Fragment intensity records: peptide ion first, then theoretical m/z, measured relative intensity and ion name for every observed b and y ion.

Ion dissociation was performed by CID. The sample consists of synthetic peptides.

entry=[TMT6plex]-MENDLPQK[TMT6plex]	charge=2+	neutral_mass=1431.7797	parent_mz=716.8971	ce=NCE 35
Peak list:
361.2107 <15.0> [b1] 376.2757 <27.0> [y1] 490.2533 <29.0> [b2] 504.3343 <20.0> [y2] 601.3871 <100.0> [y3]
604.2962 <22.0> [b3] 719.3232 <14.0> [b4] 829.4981 <14.0> [y5] 832.4072 <52.0> [b5] 929.4600 <2.0> [b6]
943.5410 <16.0> [y6] 1057.5186 <9.0> [b7] 1072.5836 <12.0> [y7]

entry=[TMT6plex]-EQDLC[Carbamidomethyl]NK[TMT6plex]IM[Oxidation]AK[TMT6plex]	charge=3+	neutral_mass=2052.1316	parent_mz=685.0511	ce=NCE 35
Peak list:
359.2128 <13.0> [b1] 376.2757 <13.0> [y1] 447.3128 <17.0> [y2] 487.2714 <4.0> [b2] 532.8488 <4.0> [y5²⁺]
589.8702 <4.0> [y6²⁺] 594.3483 <10.0> [y3] 602.2983 <84.0> [b3] 669.8856 <11.0> [y7²⁺] 673.8606 <38.0> [b7²⁺]
707.4323 <10.0> [y4] 715.3824 <10.0> [b4] 726.4276 <100.0> [y8²⁺] 730.4026 <53.0> [b8²⁺] 783.9410 <9.0> [y9²⁺]
803.9203 <11.0> [b9²⁺] 839.4388 <13.0> [b10²⁺] 847.9703 <29.0> [y10²⁺] 875.4130 <2.0> [b5] 989.4559 <4.0> [b6]
1346.7139 <1.0> [b7]

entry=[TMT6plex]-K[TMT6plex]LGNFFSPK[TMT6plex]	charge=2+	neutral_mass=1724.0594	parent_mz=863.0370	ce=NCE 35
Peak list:
376.2757 <27.0> [y1] 436.2919 <5.0> [b4²⁺] 473.3285 <100.0> [y2] 509.8261 <3.0> [b5²⁺] 560.3605 <28.0> [y3]
569.8265 <6.0> [y8²⁺] 583.3604 <6.0> [b6²⁺] 587.4281 <44.0> [b1] 626.8763 <10.0> [b7²⁺] 675.4027 <2.0> [b8²⁺]
700.5121 <23.0> [b2] 707.4290 <18.0> [y4] 757.5336 <8.0> [b3] 871.5765 <14.0> [b4] 968.5403 <7.0> [y6]
1018.6450 <19.0> [b5] 1025.5618 <25.0> [y7] 1138.6458 <40.0> [y8] 1165.7134 <46.0> [b6] 1252.7454 <74.0> [b7]
1349.7982 <2.0> [b8]

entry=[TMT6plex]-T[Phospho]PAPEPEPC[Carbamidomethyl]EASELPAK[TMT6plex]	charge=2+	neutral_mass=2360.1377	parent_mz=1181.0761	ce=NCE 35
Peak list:
376.2757 <27.0> [y1] 411.1842 <27.0> [b1] 447.3128 <4.0> [y2] 508.2370 <3.0> [b2] 544.3656 <66.0> [y3]
579.2741 <29.0> [b3] 617.3210 <3.0> [y9²⁺] 657.4497 <41.0> [y4] 665.8474 <6.0> [y10²⁺] 676.3268 <2.0> [b4]
730.3687 <3.0> [y11²⁺] 778.8950 <9.0> [y12²⁺] 786.4922 <12.0> [y5] 805.3694 <43.0> [b5] 843.4163 <14.0> [y13²⁺]
873.5243 <17.0> [y6] 891.9427 <47.0> [y14²⁺] 902.4222 <11.0> [b6] 927.4612 <10.0> [y15²⁺] 944.5614 <31.0> [y7]
975.9877 <48.0> [y16²⁺] 1031.4648 <44.0> [b7] 1073.6040 <16.0> [y8] 1128.5176 <10.0> [b8] 1233.6346 <3.0> [y9]
1288.5482 <3.0> [b9] 1330.6874 <76.0> [y10] 1417.5908 <8.0> [b10] 1459.7300 <4.0> [y11] 1488.6279 <5.0> [b11]
1556.7827 <67.0> [y12] 1575.6599 <3.0> [b12] 1685.8253 <3.0> [y13] 1704.7025 <9.0> [b13] 1782.8782 <64.0> [y14]
1817.7866 <24.0> [b14] 1853.9153 <7.0> [y15] 1914.8394 <1.0> [b15] 1950.9680 <100.0> [y16] 1985.8765 <7.0> [b16]

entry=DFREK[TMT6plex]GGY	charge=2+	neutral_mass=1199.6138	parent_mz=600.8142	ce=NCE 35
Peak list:
469.7665 <2.0> [y6²⁺] 481.7665 <2.0> [b6²⁺] 510.2772 <7.0> [b7²⁺] 543.3007 <100.0> [y7²⁺] 548.2463 <2.0> [b4]
653.3820 <2.0> [y4] 782.4246 <2.0> [y5]

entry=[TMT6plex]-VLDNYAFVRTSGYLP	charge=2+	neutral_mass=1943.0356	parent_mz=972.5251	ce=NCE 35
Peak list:
329.2386 <4.0> [b1] 442.3227 <4.0> [b2] 557.3496 <23.0> [b3] 654.3691 <4.0> [b9²⁺] 671.3926 <4.0> [b4]
748.4089 <1.0> [b11²⁺] 776.9197 <5.0> [b12²⁺] 793.4203 <6.0> [y7] 808.4094 <1.0> [y14²⁺] 834.4559 <4.0> [b5]
858.4514 <54.0> [b13²⁺] 892.4887 <7.0> [y8] 905.4930 <11.0> [b6] 914.9934 <100.0> [b14²⁺] 1039.5571 <5.0> [y9]
1052.5614 <6.0> [b7] 1110.5942 <4.0> [y10] 1151.6299 <6.0> [b8] 1273.6576 <4.0> [y11] 1387.7004 <29.0> [y12]
1502.7274 <6.0> [y13] 1615.8115 <8.0> [y14] 1715.8954 <3.0> [b13]

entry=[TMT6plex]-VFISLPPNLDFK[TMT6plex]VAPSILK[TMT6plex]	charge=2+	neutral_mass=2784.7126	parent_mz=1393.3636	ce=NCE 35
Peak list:
476.3070 <7.0> [b2] 489.3598 <2.0> [y2] 589.3911 <8.0> [b3] 602.4438 <1.0> [y3] 676.4232 <22.0> [b4]
689.4759 <1.0> [y4] 730.9839 <6.0> [y9²⁺] 786.5287 <16.0> [y5] 788.4974 <3.0> [y10²⁺] 789.5072 <32.0> [b5]
857.5658 <11.0> [y6] 886.5599 <4.0> [b6] 902.0609 <1.0> [y12²⁺] 915.5501 <3.0> [b12²⁺] 950.5872 <1.0> [y13²⁺]
956.6342 <4.0> [y7] 965.0844 <3.0> [b13²⁺] 999.1136 <48.0> [y14²⁺] 1000.6029 <4.0> [b14²⁺] 1055.6556 <5.0> [y15²⁺]
1097.6556 <4.0> [b8] 1099.1716 <5.0> [y16²⁺] 1149.1873 <5.0> [b17²⁺] 1155.7137 <4.0> [y17²⁺] 1205.7294 <5.0> [b18²⁺]
1210.7397 <4.0> [b9] 1229.2479 <9.0> [y18²⁺] 1313.8921 <8.0> [y8] 1325.7666 <16.0> [b10] 1460.9604 <26.0> [y9]
1472.8351 <4.0> [b11] 1575.9874 <7.0> [y10] 1689.0715 <4.0> [y11] 1803.1144 <4.0> [y12] 1830.0930 <7.0> [b12]
1900.1672 <10.0> [y13] 1929.1614 <10.0> [b13] 1997.2200 <100.0> [y14] 2000.1985 <6.0> [b14]

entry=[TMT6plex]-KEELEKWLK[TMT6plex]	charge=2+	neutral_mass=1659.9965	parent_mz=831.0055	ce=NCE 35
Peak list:
376.2757 <75.0> [y1] 489.3598 <56.0> [y2] 586.8293 <1.0> [b7²⁺] 587.8553 <21.0> [y7²⁺] 616.3503 <100.0> [b3]
675.4391 <3.0> [y3] 803.5341 <5.0> [y4] 1045.6608 <89.0> [y6] 1172.6512 <20.0> [b7] 1174.7034 <5.0> [y7]
1285.7354 <16.0> [b8] 1303.7460 <5.0> [y8]

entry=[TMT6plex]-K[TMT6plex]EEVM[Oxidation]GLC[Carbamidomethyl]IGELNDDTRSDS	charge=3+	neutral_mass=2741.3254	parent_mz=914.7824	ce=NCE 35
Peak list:
358.7390 <10.5> [b2²⁺] 423.2603 <21.0> [b3²⁺] 464.2100 <5.3> [y4] 472.7945 <15.8> [b4²⁺] 546.3122 <10.5> [b5²⁺]
565.2576 <100.0> [y5] 574.8229 <31.6> [b6²⁺] 576.2442 <5.3> [y10²⁺] 587.4281 <10.5> [b1] 631.3649 <42.1> [b7²⁺]
661.2969 <5.3> [y12²⁺] 680.2845 <63.1> [y6] 711.3802 <68.4> [b8²⁺] 716.4707 <10.5> [b2] 767.9223 <36.8> [b9²⁺]
795.3115 <21.0> [y7] 796.4330 <31.6> [b10²⁺] 797.8543 <15.8> [y14²⁺] 826.3651 <15.8> [y15²⁺] 845.5133 <15.8> [b3]
860.9543 <68.4> [b11²⁺] 899.8828 <10.5> [y16²⁺] 917.4964 <5.3> [b12²⁺] 944.5817 <15.8> [b4] 974.5178 <15.8> [b13²⁺]
1022.4385 <42.1> [y9] 1032.0312 <42.1> [b14²⁺] 1089.5448 <100.0> [b15²⁺] 1091.6171 <10.5> [b5] 1151.4811 <15.8> [y10]
1208.5026 <94.7> [y11] 1261.7227 <21.0> [b7] 1321.5867 <26.3> [y12] 1481.6173 <15.8> [y13]

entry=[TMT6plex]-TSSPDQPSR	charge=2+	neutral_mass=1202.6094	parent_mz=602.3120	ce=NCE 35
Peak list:
175.1190 <3.0> [y1] 262.1510 <1.0> [y2] 331.2179 <4.0> [b1] 359.2037 <7.0> [y3] 418.2499 <3.0> [b2]
487.2623 <67.0> [y4] 505.2820 <10.0> [b3] 699.3420 <6.0> [y6] 717.3616 <100.0> [b5] 786.3741 <3.0> [y7]
845.4202 <11.0> [b6] 873.4061 <5.0> [y8] 1029.5050 <6.0> [b8]

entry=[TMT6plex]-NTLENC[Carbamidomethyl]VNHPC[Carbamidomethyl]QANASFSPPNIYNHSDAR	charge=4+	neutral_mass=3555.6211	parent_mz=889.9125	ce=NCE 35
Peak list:
445.2608 <1.4> [b2] 448.2150 <2.7> [y4] 488.2358 <1.4> [y8²⁺] 545.2573 <1.4> [y9²⁺] 558.3448 <2.7> [b3]
559.2656 <1.4> [y15³⁺] 585.2739 <6.8> [y5] 593.7836 <4.1> [y10²⁺] 642.3100 <100.0> [y11²⁺] 656.3193 <8.2> [b9²⁺]
663.6451 <1.4> [y18³⁺] 685.8260 <17.8> [y12²⁺] 687.3875 <9.6> [b4] 699.3169 <9.6> [y6] 704.8456 <1.4> [b10²⁺]
749.3397 <5.5> [y20³⁺] 759.3602 <6.8> [y13²⁺] 784.8610 <4.1> [b11²⁺] 795.0259 <2.7> [y21³⁺] 801.4304 <4.1> [b5]
802.8762 <2.7> [y14²⁺] 833.0402 <4.1> [y22³⁺] 838.3948 <2.7> [y15²⁺] 848.8903 <11.0> [b12²⁺] 862.3802 <23.3> [y7]
866.0630 <2.7> [y23³⁺] 930.9348 <2.7> [y17²⁺] 941.4303 <20.5> [b14²⁺] 957.4209 <2.7> [y25³⁺] 961.4611 <4.1> [b6]
975.4643 <5.5> [y8] 976.9489 <19.2> [b15²⁺] 994.9641 <2.7> [y18²⁺] 1020.4649 <21.9> [b16²⁺] 1037.1450 <6.8> [b25³⁺]
1038.1298 <20.5> [y27³⁺] 1060.5294 <5.5> [b7] 1066.1558 <4.1> [b26³⁺] 1074.9794 <2.7> [y19²⁺] 1089.5072 <5.5> [y9]
1093.9990 <21.9> [b17²⁺] 1123.5059 <24.7> [y20²⁺] 1137.5151 <79.4> [b18²⁺] 1174.5724 <6.8> [b8] 1186.5599 <27.4> [y10]
1192.0353 <1.4> [y21²⁺] 1249.0568 <1.4> [y22²⁺] 1283.6127 <24.7> [y11] 1291.5894 <2.7> [b21²⁺] 1311.6313 <13.7> [b9]
1370.6448 <6.8> [y12] 1429.6630 <1.4> [b23²⁺]

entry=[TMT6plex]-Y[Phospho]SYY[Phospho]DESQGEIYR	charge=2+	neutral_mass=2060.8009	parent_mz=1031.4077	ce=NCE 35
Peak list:
338.1823 <9.0> [y2] 451.2664 <19.0> [y3] 473.1999 <23.0> [b1] 491.2354 <3.0> [y8²⁺] 560.2319 <8.0> [b2]
580.3090 <6.0> [y4] 637.3304 <28.0> [y5] 670.2637 <1.0> [y10²⁺] 723.2952 <12.0> [b3] 751.7954 <2.0> [y11²⁺]
765.3890 <14.0> [y6] 795.3114 <2.0> [y12²⁺] 852.4210 <43.0> [y7] 966.3249 <21.0> [b4] 981.4636 <100.0> [y8]
1081.3518 <92.0> [b5] 1096.4906 <14.0> [y9] 1210.3944 <35.0> [b6] 1297.4264 <5.0> [b7] 1339.5203 <10.0> [y10]
1425.4850 <9.0> [b8] 1482.5065 <4.0> [b9] 1502.5835 <8.0> [y11] 1589.6156 <19.0> [y12] 1611.5491 <18.0> [b10]
1724.6332 <11.0> [b11] 1887.6965 <12.0> [b12]

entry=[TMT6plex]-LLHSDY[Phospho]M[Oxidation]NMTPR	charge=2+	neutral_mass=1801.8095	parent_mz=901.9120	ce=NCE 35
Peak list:
272.1717 <13.0> [y2] 343.2543 <35.0> [b1] 373.2194 <8.0> [y3] 456.3383 <56.0> [b2] 504.2599 <6.0> [y4]
593.3973 <36.0> [b3] 618.3028 <8.0> [y5] 650.2858 <4.0> [b8²⁺] 674.2465 <36.0> [y10²⁺] 680.4293 <43.0> [b4]
715.8060 <2.0> [b9²⁺] 730.7886 <10.0> [y11²⁺] 765.3382 <9.0> [y6] 766.3298 <2.0> [b10²⁺] 795.4562 <100.0> [b5]
814.8562 <22.0> [b11²⁺] 1008.3679 <57.0> [y7] 1038.4858 <5.0> [b6] 1123.3948 <10.0> [y8] 1185.5212 <8.0> [b7]
1210.4269 <35.0> [y9] 1299.5642 <4.0> [b8] 1347.4857 <64.0> [y10] 1430.6047 <10.0> [b9] 1460.5698 <18.0> [y11]
1531.6523 <10.0> [b10] 1628.7051 <8.0> [b11]